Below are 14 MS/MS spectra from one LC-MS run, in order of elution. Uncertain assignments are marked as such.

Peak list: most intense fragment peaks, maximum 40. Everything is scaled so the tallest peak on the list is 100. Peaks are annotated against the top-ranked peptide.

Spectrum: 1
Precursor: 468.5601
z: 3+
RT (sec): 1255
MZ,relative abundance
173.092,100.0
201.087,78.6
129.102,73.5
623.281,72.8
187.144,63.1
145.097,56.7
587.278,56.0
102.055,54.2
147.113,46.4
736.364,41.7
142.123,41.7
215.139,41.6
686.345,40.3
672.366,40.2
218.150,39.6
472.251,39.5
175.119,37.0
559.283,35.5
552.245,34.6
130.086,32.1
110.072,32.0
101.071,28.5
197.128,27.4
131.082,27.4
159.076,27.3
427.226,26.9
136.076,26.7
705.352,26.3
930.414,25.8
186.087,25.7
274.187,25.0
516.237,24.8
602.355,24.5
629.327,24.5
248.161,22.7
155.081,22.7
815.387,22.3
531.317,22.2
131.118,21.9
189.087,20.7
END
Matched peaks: [(129.102, "y1-H2O+"), (187.144, "a2+"), (587.278, "y5+"), (102.055, "E immonium"), (147.113, "y1+"), (215.139, "b2+"), (686.345, "y6+"), (472.251, "y4+"), (130.086, "y1-NH3+"), (110.072, "H immonium"), (197.128, "b2-H2O+"), (930.414, "y8+"), (516.237, "y9++"), (248.161, "y2+"), (815.387, "y7+")]
Proposed peptide: LTASTDEVDSHTK
Confidence: 99%
PTMs: none | Precursor error: +0.6 ppm

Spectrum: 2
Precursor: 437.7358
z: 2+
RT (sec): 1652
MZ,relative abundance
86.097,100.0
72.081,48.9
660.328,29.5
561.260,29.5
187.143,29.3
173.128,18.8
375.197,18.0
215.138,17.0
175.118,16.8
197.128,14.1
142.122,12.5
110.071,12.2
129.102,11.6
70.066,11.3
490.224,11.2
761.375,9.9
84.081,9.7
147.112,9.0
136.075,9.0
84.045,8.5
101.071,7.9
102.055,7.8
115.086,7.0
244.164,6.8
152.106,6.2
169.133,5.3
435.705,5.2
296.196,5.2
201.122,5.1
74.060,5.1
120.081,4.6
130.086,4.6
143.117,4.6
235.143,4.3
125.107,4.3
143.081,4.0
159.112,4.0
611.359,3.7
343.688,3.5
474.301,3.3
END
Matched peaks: [(86.097, "L/I immonium"), (72.081, "V immonium"), (660.328, "y6+"), (561.260, "y5+"), (187.143, "a2+"), (173.128, "internal TV-CO"), (375.197, "y3+"), (215.138, "b2+"), (175.118, "y1+"), (197.128, "b2-H2O+"), (490.224, "y4+"), (761.375, "y7+"), (84.045, "E-H2O immonium"), (102.055, "E immonium"), (296.196, "b3-H2O+"), (201.122, "internal TV"), (74.060, "T immonium")]
Proposed peptide: LTVADAER
Confidence: 99%
PTMs: none | Precursor error: +1.7 ppm

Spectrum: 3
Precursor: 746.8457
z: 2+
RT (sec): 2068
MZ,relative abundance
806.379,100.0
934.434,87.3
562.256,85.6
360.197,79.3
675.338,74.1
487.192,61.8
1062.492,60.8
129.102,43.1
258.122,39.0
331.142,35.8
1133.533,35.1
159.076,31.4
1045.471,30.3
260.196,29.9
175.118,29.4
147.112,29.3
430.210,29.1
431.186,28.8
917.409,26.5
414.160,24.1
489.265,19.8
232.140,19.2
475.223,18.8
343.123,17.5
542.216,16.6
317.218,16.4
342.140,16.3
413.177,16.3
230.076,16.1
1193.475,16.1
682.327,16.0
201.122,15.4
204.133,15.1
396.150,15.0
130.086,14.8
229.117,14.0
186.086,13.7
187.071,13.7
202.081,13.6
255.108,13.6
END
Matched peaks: [(806.379, "y7+"), (934.434, "y8+"), (562.256, "y5+"), (360.197, "y3+"), (675.338, "y6+"), (1062.492, "y9+"), (1133.533, "y10+"), (159.076, "b2+"), (1045.471, "y9-NH3+"), (175.118, "y1+"), (431.186, "b5+"), (917.409, "y8-NH3+"), (414.160, "b5-NH3+"), (232.140, "y2+"), (475.223, "y4+"), (343.123, "b4-NH3+"), (542.216, "b6-NH3+"), (342.140, "b4-H2O+"), (413.177, "b5-H2O+"), (201.122, "internal LS"), (186.086, "internal NA"), (202.081, "internal SN")]
Proposed peptide: TGSNAQQMLSDQGR
Confidence: 99%
PTMs: none | Precursor error: +2.2 ppm

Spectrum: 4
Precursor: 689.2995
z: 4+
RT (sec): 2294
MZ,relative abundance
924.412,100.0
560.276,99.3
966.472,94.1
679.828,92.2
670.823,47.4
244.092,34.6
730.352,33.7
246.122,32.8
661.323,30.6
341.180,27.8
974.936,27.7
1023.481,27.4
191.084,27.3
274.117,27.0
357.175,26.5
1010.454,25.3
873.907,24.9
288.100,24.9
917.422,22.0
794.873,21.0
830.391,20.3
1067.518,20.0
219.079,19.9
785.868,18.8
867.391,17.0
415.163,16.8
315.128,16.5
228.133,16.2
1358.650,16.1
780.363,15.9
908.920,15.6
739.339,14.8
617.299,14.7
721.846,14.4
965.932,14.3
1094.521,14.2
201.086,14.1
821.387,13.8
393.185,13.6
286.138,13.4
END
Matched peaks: [(560.276, "y5+"), (966.472, "y9+"), (679.828, "y13++"), (670.823, "y13-H2O++"), (244.092, "internal DQ"), (730.352, "y14++"), (246.122, "internal SW-CO"), (661.323, "y6+"), (974.936, "y19++"), (191.084, "a2+"), (274.117, "internal SW"), (1010.454, "y20++"), (873.907, "y17++"), (288.100, "b3-H2O+"), (917.422, "y18++"), (794.873, "y15++"), (830.391, "y16++"), (1067.518, "y10+"), (219.079, "b2+"), (785.868, "y15-H2O++"), (315.128, "internal DQA"), (1358.650, "y13+"), (965.932, "y19-H2O++"), (201.086, "internal AE"), (821.387, "y16-H2O++"), (393.185, "internal TPGH"), (286.138, "internal TPS")]
Proposed peptide: MSSWDQADSSAETPGHTPAHTPSNSR
Confidence: 99%
PTMs: none | Precursor error: -1.7 ppm

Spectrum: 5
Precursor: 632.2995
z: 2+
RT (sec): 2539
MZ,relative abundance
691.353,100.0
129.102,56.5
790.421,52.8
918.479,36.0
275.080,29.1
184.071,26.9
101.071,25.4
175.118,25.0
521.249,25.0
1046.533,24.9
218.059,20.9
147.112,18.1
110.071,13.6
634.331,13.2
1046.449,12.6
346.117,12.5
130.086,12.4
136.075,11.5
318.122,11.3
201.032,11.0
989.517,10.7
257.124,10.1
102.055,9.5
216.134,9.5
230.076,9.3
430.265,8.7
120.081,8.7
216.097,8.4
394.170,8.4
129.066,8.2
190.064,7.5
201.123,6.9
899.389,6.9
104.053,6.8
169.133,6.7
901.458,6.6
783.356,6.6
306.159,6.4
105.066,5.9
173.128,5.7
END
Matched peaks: [(691.353, "y6+"), (790.421, "y7+"), (918.479, "y8+"), (275.080, "b3+"), (101.071, "Q immonium"), (175.118, "y1+"), (521.249, "y4+"), (1046.533, "y10+"), (218.059, "b2+"), (634.331, "y5+"), (346.117, "b4+"), (318.122, "a4+"), (989.517, "y9+"), (257.124, "internal GAQ"), (216.097, "internal SQ"), (129.066, "internal GA"), (190.064, "a2+"), (201.123, "internal LS"), (104.053, "M immonium"), (901.458, "y8-NH3+"), (306.159, "y2+"), (173.128, "internal LS-CO")]
Proposed peptide: GC[Carbamidomethyl]GAQVGLSQMR
Confidence: 99%
PTMs: carbamidomethylation on C2 | Precursor error: -1.2 ppm

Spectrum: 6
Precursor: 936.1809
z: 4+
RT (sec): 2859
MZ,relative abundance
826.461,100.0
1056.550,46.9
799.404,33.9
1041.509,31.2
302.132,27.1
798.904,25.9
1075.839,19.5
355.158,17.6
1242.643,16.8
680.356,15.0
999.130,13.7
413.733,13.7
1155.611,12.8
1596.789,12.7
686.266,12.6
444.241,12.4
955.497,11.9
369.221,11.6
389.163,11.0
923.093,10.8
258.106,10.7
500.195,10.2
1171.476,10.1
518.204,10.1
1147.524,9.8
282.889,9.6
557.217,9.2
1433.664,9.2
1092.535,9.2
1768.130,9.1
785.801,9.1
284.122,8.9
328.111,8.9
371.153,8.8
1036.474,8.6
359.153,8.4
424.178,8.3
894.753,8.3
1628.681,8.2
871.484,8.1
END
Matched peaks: [(826.461, "y7+"), (1056.550, "y9+"), (799.404, "y14++ M+1"), (1041.509, "y19++"), (302.132, "b3+"), (798.904, "y14++"), (355.158, "internal PEQ"), (1242.643, "y11+"), (680.356, "internal PPKEEV"), (999.130, "y28+++"), (413.733, "y7++"), (1155.611, "y10+"), (1596.789, "y14+"), (955.497, "y8+"), (389.163, "b4+"), (923.093, "y26+++"), (258.106, "internal QE"), (500.195, "b5-H2O+"), (518.204, "b5+"), (1147.524, "y32+++"), (1433.664, "y27++"), (284.122, "b3-H2O+"), (371.153, "b4-H2O+"), (359.153, "internal ETQ")]
Proposed peptide: TAESETQEVSGSESHTPSAETPEQSVTEPPKEEVK
Confidence: 90%
PTMs: none | Precursor error: -2.1 ppm

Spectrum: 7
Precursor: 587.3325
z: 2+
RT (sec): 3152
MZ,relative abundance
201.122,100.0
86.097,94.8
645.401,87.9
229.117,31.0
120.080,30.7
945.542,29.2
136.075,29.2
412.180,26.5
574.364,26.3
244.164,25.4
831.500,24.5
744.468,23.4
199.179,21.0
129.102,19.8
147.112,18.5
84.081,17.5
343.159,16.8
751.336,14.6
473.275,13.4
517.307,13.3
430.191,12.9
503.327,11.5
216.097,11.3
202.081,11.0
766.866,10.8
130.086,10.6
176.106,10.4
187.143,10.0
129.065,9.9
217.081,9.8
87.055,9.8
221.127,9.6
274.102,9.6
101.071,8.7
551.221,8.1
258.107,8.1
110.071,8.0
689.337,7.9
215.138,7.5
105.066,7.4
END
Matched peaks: [(201.122, "a2+"), (86.097, "L/I immonium"), (645.401, "y6+"), (229.117, "b2+"), (945.542, "y9+"), (412.180, "b4-H2O+"), (574.364, "y5+"), (831.500, "y8+"), (744.468, "y7+"), (129.102, "y1-H2O+"), (147.112, "y1+"), (84.081, "K-NH3 immonium"), (343.159, "b3+"), (473.275, "y9++"), (430.191, "b4+"), (503.327, "y4+"), (202.081, "internal NS"), (130.086, "y1-NH3+"), (87.055, "N immonium")]
Proposed peptide: DINSVAASLRK
Confidence: 99%
PTMs: none | Precursor error: -0.8 ppm

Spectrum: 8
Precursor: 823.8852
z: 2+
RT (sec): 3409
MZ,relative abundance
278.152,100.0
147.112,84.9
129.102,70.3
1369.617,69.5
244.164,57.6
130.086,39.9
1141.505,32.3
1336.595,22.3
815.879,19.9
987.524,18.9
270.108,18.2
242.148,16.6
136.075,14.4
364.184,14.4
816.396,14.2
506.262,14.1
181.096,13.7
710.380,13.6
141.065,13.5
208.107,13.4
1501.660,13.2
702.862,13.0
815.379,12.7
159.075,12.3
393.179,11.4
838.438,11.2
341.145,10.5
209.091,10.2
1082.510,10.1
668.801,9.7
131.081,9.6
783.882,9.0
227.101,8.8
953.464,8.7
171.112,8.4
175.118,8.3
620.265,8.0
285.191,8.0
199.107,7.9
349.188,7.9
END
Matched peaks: [(278.152, "y2+"), (147.112, "y1+"), (129.102, "y1-H2O+"), (1369.617, "b12+"), (130.086, "y1-NH3+"), (1141.505, "b10+"), (987.524, "y8+"), (270.108, "b3-H2O+"), (506.262, "y4+"), (710.380, "internal PRIDID"), (141.065, "b2-H2O+"), (159.075, "b2+"), (393.179, "y3+"), (341.145, "internal DQP"), (131.081, "a2+")]
Proposed peptide: GTEEDQPRIDIDMK
Confidence: 90%
PTMs: none | Precursor error: -3.6 ppm

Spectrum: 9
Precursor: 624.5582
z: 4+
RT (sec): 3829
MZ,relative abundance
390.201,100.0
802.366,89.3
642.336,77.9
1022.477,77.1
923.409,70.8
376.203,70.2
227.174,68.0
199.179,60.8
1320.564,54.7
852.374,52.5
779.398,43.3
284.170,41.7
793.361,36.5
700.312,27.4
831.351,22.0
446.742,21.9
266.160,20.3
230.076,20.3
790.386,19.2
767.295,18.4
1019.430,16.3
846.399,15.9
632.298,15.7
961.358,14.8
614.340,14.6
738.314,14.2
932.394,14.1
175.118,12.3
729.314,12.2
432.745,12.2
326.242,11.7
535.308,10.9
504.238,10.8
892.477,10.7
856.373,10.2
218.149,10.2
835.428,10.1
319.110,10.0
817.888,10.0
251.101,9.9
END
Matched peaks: [(390.201, "b7++"), (802.366, "y13++"), (642.336, "b6+"), (779.398, "b7+"), (284.170, "y2+"), (793.361, "y13-H2O++"), (446.742, "b8++"), (266.160, "y2-H2O+"), (614.340, "a6+"), (892.477, "b8+")]
Proposed peptide: GRPVTMHIPDEQRESYSIDHK
Confidence: 60%

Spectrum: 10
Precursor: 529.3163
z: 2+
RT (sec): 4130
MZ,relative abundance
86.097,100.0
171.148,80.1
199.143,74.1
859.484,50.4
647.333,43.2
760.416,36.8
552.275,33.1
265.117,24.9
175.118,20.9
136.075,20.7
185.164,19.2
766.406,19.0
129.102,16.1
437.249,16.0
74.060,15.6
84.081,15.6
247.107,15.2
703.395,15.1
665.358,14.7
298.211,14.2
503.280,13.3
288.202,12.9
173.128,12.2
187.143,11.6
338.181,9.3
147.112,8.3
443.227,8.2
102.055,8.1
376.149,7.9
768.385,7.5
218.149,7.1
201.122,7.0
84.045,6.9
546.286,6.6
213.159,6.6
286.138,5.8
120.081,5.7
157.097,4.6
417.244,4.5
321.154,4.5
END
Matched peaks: [(86.097, "L/I immonium"), (171.148, "a2+"), (199.143, "b2+"), (859.484, "y7+"), (647.333, "y5+"), (760.416, "y6+"), (175.118, "y1+"), (185.164, "internal VI-CO"), (74.060, "T immonium"), (298.211, "b3+"), (288.202, "y2+"), (102.055, "E immonium"), (84.045, "E-H2O immonium"), (546.286, "y4+"), (213.159, "internal VI"), (417.244, "y3+")]
Proposed peptide: VVVITEELR
Confidence: 99%
PTMs: none | Precursor error: +0.1 ppm
Probably co-isolated: EYTLDVYR, charge 2, m/z 529.76; its peaks: y2+ 338.181, y3+ 437.249, y4+ 552.275, y5+ 665.358, y6+ 766.406

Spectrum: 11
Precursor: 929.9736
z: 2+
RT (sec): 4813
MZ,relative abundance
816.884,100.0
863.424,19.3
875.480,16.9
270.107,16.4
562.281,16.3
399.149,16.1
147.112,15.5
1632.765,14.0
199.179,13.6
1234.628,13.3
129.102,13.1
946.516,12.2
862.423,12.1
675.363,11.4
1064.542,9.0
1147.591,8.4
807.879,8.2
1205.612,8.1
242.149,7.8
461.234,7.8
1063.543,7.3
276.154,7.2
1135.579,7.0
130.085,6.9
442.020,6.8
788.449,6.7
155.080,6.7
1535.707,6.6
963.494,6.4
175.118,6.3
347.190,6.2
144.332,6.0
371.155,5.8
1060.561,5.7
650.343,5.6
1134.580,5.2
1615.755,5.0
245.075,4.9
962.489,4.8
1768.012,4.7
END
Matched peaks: [(816.884, "y16++"), (875.480, "y8+"), (270.107, "internal PGD"), (562.281, "y5+"), (399.149, "internal PGDE"), (147.112, "y1+"), (1632.765, "y16+"), (199.179, "a2+"), (1234.628, "y12+"), (129.102, "y1-H2O+"), (946.516, "y9+"), (675.363, "y6+"), (1147.591, "y11+"), (807.879, "y16-H2O++"), (461.234, "y4+"), (276.154, "y2+"), (130.085, "y1-NH3+"), (788.449, "y7+"), (155.080, "internal PG"), (1535.707, "y15+"), (347.190, "y3+"), (1060.561, "y10+"), (245.075, "internal DE")]
Proposed peptide: IIPGDESSNASLLTNAEK
Confidence: 99%
PTMs: none | Precursor error: +0.4 ppm

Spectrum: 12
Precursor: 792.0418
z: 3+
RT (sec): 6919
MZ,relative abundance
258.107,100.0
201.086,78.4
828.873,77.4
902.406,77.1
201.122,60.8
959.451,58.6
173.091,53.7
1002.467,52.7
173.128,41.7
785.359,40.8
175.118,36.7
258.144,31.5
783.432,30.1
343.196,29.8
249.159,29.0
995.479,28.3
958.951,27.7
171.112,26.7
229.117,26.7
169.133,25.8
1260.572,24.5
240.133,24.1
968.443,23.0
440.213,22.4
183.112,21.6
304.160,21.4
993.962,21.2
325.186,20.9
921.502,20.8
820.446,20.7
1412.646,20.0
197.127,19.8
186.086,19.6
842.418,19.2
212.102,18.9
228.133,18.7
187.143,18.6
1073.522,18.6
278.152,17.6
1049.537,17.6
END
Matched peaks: [(258.107, "b3+"), (201.086, "b2+"), (828.873, "y15++"), (902.406, "y16++"), (201.122, "internal LS"), (959.451, "y17++ M+1"), (173.091, "a2+"), (1002.467, "y18++"), (173.128, "internal LS-CO"), (785.359, "y14++"), (258.144, "internal GLS"), (958.951, "y17++"), (171.112, "internal GL"), (240.133, "internal GLS-H2O"), (968.443, "y7+"), (440.213, "b5-H2O+"), (183.112, "internal LS-H2O"), (993.962, "y18-NH3++"), (228.133, "internal GGL"), (278.152, "y2+")]
Proposed peptide: AEGLSLFSGTGGLTDRPC[Carbamidomethyl]YNMK
Confidence: 90%
PTMs: carbamidomethylation on C18 | Precursor error: -2.4 ppm

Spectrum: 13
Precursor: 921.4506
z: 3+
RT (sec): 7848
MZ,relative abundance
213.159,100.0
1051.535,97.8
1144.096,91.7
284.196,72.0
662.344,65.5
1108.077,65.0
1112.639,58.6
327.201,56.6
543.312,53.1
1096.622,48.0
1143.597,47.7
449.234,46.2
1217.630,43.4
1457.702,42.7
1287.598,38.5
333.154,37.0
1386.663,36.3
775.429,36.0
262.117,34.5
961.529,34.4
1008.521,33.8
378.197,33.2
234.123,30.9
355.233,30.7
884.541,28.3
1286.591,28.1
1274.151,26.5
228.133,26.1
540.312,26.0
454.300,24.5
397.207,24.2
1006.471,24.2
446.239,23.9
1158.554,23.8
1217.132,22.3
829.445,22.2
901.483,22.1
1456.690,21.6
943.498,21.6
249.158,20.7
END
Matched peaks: [(543.312, "y5-H2O+"), (1096.622, "y10+"), (884.541, "y8+"), (540.312, "y10-NH3++"), (1006.471, "b8+")]
Proposed peptide: LSRDQMFQVQGC[Carbamidomethyl]SEPDPLLATLEK
Confidence: 60%
Probably co-isolated: VLNFALSEEVRPQDTVSVIGGVAGSSK, charge 3, m/z 920.49; its peaks: b2+ 213.159, b3+ 327.201, y4+ 378.197, y5+ 449.234, y8+ 662.344, y9+ 775.429, y11+ 961.529

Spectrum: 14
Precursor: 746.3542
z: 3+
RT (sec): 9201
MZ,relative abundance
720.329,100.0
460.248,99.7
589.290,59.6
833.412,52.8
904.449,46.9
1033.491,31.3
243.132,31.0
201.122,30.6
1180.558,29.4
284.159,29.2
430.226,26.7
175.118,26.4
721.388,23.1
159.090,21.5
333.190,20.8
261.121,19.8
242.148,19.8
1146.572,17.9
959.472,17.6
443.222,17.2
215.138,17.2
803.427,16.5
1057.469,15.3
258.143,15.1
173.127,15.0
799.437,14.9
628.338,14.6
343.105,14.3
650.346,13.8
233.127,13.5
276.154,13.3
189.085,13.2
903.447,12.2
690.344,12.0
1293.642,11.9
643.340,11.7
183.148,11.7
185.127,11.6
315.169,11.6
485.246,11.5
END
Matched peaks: [(1180.558, "y10+"), (721.388, "y6+"), (258.143, "y2-H2O+"), (650.346, "y5+"), (276.154, "y2+"), (903.447, "y15++"), (1293.642, "y11+")]
Proposed peptide: GSGTELFDHIADC[Carbamidomethyl]LANFLEK
Confidence: 90%
PTMs: carbamidomethylation on C13 | Precursor error: -2.8 ppm
Probably co-isolated: TSIQPYISSILEALMEPTSR, charge 3, m/z 746.06; its peaks: y1+ 175.118, b2+ 189.085, b4+ 430.226, y4+ 460.248, y5+ 589.290, b6+ 690.344, y6+ 720.329, b7+ 803.427, y7+ 833.412, y8+ 904.449, y9+ 1033.491, y10+ 1146.572

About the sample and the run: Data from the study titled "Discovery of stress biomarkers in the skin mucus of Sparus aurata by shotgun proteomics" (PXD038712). The sample was sourced from Sparus aurata. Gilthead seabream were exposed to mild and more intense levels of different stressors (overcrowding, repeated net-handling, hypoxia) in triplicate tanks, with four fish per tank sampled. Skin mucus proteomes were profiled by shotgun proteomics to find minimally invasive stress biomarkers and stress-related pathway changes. Sample conditions: material: skin mucus; treatment: hypoxia. The protein sample was treated with trypsin for digestion. Analysis was carried out on Q Exactive.